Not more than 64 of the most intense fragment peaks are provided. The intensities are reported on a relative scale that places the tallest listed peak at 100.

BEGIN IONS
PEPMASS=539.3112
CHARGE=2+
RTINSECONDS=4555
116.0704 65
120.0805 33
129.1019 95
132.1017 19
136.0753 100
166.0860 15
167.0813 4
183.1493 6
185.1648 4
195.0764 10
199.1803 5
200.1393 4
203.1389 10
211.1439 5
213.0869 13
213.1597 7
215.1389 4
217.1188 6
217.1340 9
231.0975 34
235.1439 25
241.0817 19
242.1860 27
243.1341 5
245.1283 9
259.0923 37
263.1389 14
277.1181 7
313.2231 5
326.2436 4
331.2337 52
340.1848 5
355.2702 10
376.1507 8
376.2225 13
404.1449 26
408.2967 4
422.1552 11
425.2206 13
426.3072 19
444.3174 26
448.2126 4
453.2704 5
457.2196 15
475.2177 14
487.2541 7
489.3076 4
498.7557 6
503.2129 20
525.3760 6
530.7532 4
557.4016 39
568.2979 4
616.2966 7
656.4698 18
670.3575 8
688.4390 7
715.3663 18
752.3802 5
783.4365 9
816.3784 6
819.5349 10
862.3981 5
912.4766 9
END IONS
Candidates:
1) EEYVLLKAL	very high
Modifications: none | Elemental formula: C51H84N10O15 | Calculated mass: 1076.6118 Da | Mass error: -3.6 ppm | Protein match: Steroid hormone receptor ERR1 (ESRRA, P11474) | Neutral mass: 1076.608 Da | Order not fixed by the main ion series: none
Marked peaks: [(132.10, "y1"), (203.14, "y2"), (331.23, "y3"), (444.32, "y4"), (557.40, "y5"), (656.47, "y6"), (819.53, "y7"), (259.09, "b2"), (422.16, "b3"), (313.22, "y3-H2O"), (426.31, "y4-H2O"), (241.08, "b2-H2O"), (404.14, "b3-H2O"), (503.21, "b4-H2O"), (616.30, "b5-H2O"), (231.10, "a2"), (185.16, "internal VL-CO"), (200.14, "internal KA"), (213.16, "internal VL"), (235.14, "internal YV-CO"), (242.19, "internal LK"), (263.14, "internal YV"), (326.24, "internal VLL"), (355.27, "internal LLK"), (376.22, "internal YVL"), (489.31, "internal YVLL"), (136.08, "Y immonium")]

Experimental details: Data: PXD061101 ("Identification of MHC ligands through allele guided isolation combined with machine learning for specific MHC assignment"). The material is from Homo sapiens. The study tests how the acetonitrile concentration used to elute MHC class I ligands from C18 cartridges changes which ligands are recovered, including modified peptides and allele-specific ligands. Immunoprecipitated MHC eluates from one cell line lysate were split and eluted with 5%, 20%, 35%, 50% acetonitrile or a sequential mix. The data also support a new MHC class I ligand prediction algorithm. W6/32 immunoprecipitation of MHC class I from CHAPS lysates, TFA elution, split onto C18 Sep-Pak with 5/20/35/50% ACN or sequential elution, C18 desalting; nanoLC (EASY-nLC 1200, C18-AQ, 44 min) on Orbitrap Exploris 480 / Q Exactive, DDA. Experimental condition: strain: LP-1; material: cell line MHC class I immunopeptides; extract: 35% acetonitrile C18 elution. Was there a digestion step? No, the peptides were measured without protease treatment. Spectra were acquired by HCD fragmentation.